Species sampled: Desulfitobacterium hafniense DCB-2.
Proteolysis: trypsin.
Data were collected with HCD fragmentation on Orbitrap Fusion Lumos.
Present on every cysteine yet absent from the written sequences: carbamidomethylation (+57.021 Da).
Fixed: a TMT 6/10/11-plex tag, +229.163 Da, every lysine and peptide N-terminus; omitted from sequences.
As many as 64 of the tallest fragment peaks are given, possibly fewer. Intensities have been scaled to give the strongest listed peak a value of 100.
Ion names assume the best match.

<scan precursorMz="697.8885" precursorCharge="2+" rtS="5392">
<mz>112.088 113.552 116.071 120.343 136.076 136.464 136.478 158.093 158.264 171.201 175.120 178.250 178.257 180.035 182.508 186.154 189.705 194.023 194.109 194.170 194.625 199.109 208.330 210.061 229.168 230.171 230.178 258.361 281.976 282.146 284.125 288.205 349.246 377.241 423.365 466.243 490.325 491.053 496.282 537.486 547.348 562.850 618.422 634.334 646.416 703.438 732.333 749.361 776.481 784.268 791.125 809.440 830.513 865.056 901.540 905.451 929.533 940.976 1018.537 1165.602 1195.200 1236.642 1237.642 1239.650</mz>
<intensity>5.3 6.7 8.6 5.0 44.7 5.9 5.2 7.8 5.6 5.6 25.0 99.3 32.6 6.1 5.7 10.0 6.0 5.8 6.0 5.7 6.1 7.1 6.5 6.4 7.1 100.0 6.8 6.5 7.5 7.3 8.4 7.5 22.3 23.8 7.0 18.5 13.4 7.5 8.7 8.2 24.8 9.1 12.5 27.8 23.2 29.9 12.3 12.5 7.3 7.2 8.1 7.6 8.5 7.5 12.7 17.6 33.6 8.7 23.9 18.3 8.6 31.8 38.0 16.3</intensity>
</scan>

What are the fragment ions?
175.120 → y(1) +R
466.243 → y(4) +YAG
749.361 → y(7) +GPE
905.451 → y(9) +GV
1018.537 → y(10) +L
377.241 → b(1) +F
490.325 → b(2) +L
547.348 → b(3) +G
646.416 → b(4) +V
703.438 → b(5) +G
929.533 → b(7) +PE
158.093 → y(1)-17
732.333 → y(7)-17
349.246 → a(1)
618.422 → a(4)
901.540 → a(7)
284.125 → int(GPE)
112.088 → imm. R-17
136.076 → imm. Y
230.171 → tag ion

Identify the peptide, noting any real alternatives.
FLGVGPEYAGR (confident, 99%)

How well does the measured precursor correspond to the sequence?
The error is +4.8 ppm, given a calculated m/z of 697.8851.

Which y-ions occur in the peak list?
y1, y4, y7, y9 and y10.

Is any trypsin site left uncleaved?
No, none.

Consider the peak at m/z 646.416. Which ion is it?
m/z 646.416 = b(4); the first 4 residues (FLGV), charge 1+.